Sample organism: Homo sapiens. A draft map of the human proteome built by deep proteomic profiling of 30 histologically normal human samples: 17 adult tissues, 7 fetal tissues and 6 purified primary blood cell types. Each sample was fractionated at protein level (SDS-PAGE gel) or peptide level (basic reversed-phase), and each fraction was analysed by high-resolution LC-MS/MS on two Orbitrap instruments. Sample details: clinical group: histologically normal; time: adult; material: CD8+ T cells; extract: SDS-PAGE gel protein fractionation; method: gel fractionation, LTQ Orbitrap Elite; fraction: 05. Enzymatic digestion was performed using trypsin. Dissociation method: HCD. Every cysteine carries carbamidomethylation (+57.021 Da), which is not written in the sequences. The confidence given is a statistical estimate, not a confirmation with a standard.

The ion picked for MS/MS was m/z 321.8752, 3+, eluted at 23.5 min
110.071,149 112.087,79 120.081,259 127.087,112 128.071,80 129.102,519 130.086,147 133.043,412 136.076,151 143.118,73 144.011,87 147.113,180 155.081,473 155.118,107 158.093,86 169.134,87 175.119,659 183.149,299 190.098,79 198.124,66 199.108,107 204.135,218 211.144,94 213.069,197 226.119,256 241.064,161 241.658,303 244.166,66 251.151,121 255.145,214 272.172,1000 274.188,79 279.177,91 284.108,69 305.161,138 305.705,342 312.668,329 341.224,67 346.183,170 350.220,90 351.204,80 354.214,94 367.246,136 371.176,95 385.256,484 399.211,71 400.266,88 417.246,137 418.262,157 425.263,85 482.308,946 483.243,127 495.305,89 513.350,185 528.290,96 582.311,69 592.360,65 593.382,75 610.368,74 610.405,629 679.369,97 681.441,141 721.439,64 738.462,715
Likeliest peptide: KPQKPIPR (confidence 99%)
PTMs: none | Formula: C44H78N14O10 | Precursor mass error: +1.3 ppm | Explained intensity: 52% | Neutral mass: 962.604 Da
Fragment ions: y1 at 175.12 | y2 at 272.17 | y3 at 385.26 | y5 at 610.41 | y5(2+) at 305.71 | y6 at 738.46 | y7(2+) at 418.26 | y7(3+) at 279.18 | b3 at 354.21 | b4 at 482.31 | b4(2+) at 241.66 | y1-NH3 at 158.09 | y2-NH3 at 255.15 | y3-H2O at 367.25 | y5-NH3 at 593.38 | y6-NH3 at 721.44 | internal PI-CO at 183.15 | internal PQ-CO at 198.12 | internal PI at 211.14 | internal PQ at 226.12 | immonium R-NH3 at 112.09